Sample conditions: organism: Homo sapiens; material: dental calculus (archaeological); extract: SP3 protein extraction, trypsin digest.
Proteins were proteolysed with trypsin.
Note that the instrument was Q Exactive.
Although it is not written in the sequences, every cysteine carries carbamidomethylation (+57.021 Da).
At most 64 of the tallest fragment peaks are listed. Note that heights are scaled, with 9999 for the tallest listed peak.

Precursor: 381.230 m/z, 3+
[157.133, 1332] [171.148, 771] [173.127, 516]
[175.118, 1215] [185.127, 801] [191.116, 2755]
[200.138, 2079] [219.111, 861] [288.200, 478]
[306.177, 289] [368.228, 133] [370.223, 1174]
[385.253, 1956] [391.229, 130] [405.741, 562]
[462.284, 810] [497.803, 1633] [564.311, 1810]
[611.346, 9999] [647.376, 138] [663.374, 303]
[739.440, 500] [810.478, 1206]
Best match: FAIAKPEPLR [99%]
Molecular formula: C54H88N14O13
Calculated monoisotopic mass: 1140.6655 Da
Share of listed intensity explained: 88%
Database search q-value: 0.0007
Observed mass: 1140.668 Da
Order not shown by the fragments: P6-E7
Peak assignments:
internal AI-CO 157.133
y1 175.118
internal AI 185.127
a2 191.116
internal AK 200.138
b2 219.111
y2 288.200
y5^2 306.177
y3-NH3 368.228
y6^2 370.223
y3 385.253
y7^2 405.741
y8^2 462.284
y9^2 497.803
y5 611.346
y6 739.440
y7 810.478